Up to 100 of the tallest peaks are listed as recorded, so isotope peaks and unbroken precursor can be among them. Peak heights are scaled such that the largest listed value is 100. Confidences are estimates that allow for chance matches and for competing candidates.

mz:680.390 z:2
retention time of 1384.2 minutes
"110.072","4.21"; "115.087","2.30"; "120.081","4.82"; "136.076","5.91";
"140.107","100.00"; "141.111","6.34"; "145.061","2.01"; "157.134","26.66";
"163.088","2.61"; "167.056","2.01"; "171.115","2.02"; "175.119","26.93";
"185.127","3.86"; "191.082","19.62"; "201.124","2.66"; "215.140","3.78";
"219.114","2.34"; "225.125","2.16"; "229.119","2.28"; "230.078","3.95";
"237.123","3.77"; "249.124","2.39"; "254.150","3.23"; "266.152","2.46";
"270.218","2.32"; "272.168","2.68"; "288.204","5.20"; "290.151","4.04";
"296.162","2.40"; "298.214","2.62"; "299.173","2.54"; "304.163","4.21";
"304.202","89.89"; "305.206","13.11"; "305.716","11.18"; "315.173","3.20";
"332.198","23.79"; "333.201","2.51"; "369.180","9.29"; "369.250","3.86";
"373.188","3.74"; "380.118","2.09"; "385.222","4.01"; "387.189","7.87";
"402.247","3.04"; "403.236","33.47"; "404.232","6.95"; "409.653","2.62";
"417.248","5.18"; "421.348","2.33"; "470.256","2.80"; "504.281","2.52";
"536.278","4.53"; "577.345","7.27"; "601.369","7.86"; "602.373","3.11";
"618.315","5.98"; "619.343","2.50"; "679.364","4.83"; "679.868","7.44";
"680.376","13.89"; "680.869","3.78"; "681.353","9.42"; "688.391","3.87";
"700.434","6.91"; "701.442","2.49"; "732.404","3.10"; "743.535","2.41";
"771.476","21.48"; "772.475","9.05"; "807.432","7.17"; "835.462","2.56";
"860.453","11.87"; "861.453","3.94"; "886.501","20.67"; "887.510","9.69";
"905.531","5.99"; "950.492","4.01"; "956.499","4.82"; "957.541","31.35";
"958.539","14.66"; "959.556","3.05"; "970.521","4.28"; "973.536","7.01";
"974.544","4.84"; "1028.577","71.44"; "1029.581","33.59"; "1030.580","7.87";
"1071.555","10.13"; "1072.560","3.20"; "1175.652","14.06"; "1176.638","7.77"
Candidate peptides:
- K[Propionyl]FAADAVK[Propionyl]LER | 0.85
Formula: C62H102N16O18
Theoretical neutral mass: 1358.7558 Da
Cleavages seen: 10 of 10
Protein's organism: Homo sapiens
Observed mass: 1358.765 Da
Interpreted peaks: 120.081 (immonium F), 157.134 (a1), 171.115 (int AV), 175.119 (y1), 219.114 (int FA), 270.218 (int K[Propionyl]L-CO), 290.151 (int FAA), 298.214 (int K[Propionyl]L), 304.163 (y2), 304.202 (a2), 305.206 (a2 isotope), 315.173 (b2-NH3), 332.198 (b2), 333.201 (b2 isotope), 385.222 (b3-H2O), 403.236 (b3), 417.248 (y3), 601.369 (y4), 602.373 (y4 isotope), 700.434 (y5), 701.442 (y5 isotope), 771.476 (y6), 772.475 (y6 isotope), 886.501 (y7), 887.510 (y7 isotope), 957.541 (y8), 958.539 (y8 isotope), 1028.577 (y9), 1029.581 (y9 isotope), 1030.580 (y9 2nd isotope), 1175.652 (y10)

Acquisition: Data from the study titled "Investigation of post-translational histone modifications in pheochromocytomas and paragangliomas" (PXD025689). Biological source: Homo sapiens. Global histone post-translational modifications were profiled in formalin-fixed paraffin-embedded pheochromocytoma and paraganglioma tumours of known genetic aetiology, to complement DNA methylation data. The design compares Cluster 1A (succinate dehydrogenase-deficient, SDHx) tumours with tumours of other classes, plus one normal adrenal medulla control. Experimental condition: extract: histone enrichment, propionylation and phenyl isocyanate derivatisation. Proteolysis: trypsin. The data come from Q Exactive HF.